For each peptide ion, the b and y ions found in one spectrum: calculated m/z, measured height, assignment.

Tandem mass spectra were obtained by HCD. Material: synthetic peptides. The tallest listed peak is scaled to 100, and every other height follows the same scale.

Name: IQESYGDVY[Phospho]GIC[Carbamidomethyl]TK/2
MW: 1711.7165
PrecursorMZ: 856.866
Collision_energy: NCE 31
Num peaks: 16
147.113 12 y1
242.150 86 b2
248.160 12 y2
371.193 25 b3
408.191 55 y3
458.225 7 b4
521.275 5 y4
578.297 42 y5
628.257 6 y10^2
821.326 50 y6
920.395 41 y7
1035.422 22 y8
1092.443 100 y9
1255.506 46 y10
1342.538 51 y11
1471.581 24 y12

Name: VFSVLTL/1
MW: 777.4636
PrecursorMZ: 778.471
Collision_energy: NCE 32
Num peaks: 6
233.150 30 y2
247.144 57 b2
334.176 100 b3
346.234 8 y3
433.245 13 b4
546.329 10 b5

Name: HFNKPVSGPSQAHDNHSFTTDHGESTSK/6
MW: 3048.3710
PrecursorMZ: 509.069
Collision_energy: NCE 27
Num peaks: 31
147.113 33 y1
285.135 33 b2
312.666 17 b5^2
362.200 50 b6^2
373.177 25 y7^2
399.178 8 b3
422.225 25 y4
434.227 25 b8^2
481.215 17 y9^2
501.576 58 b14^3
516.562 25 y14^3
526.270 25 b10^2
527.273 42 b4
531.739 100 y10^2
539.590 25 b15^3
551.267 17 y5
585.277 33 b16^3
590.299 17 b11^2
600.591 42 y16^3
605.273 58 y11^2
608.289 75 y6
614.287 8 b17^3
624.270 42 y17^3
648.789 50 y12^2
695.967 8 y19^3
728.318 17 y20^3
745.348 8 y7
747.325 8 y21^3
776.336 25 y22^3
808.882 8 b15^2
809.358 17 y23^3

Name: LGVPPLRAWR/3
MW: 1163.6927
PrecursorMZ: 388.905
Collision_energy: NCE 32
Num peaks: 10
171.113 7 b2
175.119 10 y1
361.198 1 y2
399.740 25 y6^2
432.235 3 y3
448.267 100 y7^2
497.801 8 y8^2
526.312 50 y9^2
798.473 5 y6
895.526 4 y7

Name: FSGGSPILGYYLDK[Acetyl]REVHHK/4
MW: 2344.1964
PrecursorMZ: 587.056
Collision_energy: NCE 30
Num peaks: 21
147.113 9 y1
235.108 5 b2
284.172 8 y2
421.231 2 y3
436.183 9 b5
488.278 9 y7^2
529.607 1 y12^3
533.235 13 b6
545.791 5 y8^2
567.302 2 y13^3
602.333 12 y9^2
637.348 5 y15^3
646.320 23 b7
683.865 29 y10^2
759.404 2 b8
765.397 20 y11^2
793.907 100 y12^2
816.425 2 b9
850.449 45 y13^2
906.991 2 y14^2
955.518 8 y15^2

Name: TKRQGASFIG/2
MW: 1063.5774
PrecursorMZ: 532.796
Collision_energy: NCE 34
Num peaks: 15
189.123 41 y2
230.150 2 b2
321.688 6 b6^2
336.192 2 y3
365.204 15 b7^2
386.251 6 b3
438.738 100 b8^2
482.272 1 y9^2
495.280 30 b9^2
514.310 3 b4
571.331 4 b5
642.368 20 b6
729.400 18 b7
835.442 8 y8
876.469 91 b8

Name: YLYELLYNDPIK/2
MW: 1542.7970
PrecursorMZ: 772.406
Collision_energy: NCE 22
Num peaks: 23
147.113 9 y1
260.197 1 y2
277.155 72 b2
357.250 21 y3
440.218 21 b3
472.277 15 y4
488.279 1 y8^2
569.261 34 b4
586.320 29 y5
634.332 39 y10^2
682.345 38 b5
690.874 4 y11^2
749.383 100 y6
795.429 35 b6
862.467 82 y7
958.492 9 b7
975.551 50 y8
1072.535 4 b8
1104.594 38 y9
1187.562 7 b9
1267.657 71 y10
1380.741 3 y11
1397.699 3 b11

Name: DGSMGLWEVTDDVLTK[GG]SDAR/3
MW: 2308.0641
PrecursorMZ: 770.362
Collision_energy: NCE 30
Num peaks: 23
173.056 21 b2
175.119 27 y1
246.156 38 y2
260.088 64 b3
361.183 16 y3
396.204 19 y6^2
448.215 40 y4
452.746 17 y7^2
561.234 20 b6
667.831 20 y11^2
690.353 47 y5
717.365 36 y12^2
781.886 18 y13^2
791.401 100 y6
874.926 73 y14^2
904.485 96 y7
931.468 13 y15^2
959.979 24 y16^2
1003.553 23 y8
1118.580 28 y9
1233.607 31 y10
1334.655 53 y11
1433.723 20 y12

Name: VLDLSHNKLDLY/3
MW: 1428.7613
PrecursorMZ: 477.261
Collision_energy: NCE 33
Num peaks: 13
182.081 100 y1
213.160 20 b2
295.165 47 y2
328.187 10 b3
451.740 26 y7^2
495.256 33 y8^2
551.798 23 y9^2
609.312 57 y10^2
651.371 12 y5
665.854 43 y11^2
765.414 24 y6
902.473 22 y7
989.505 21 y8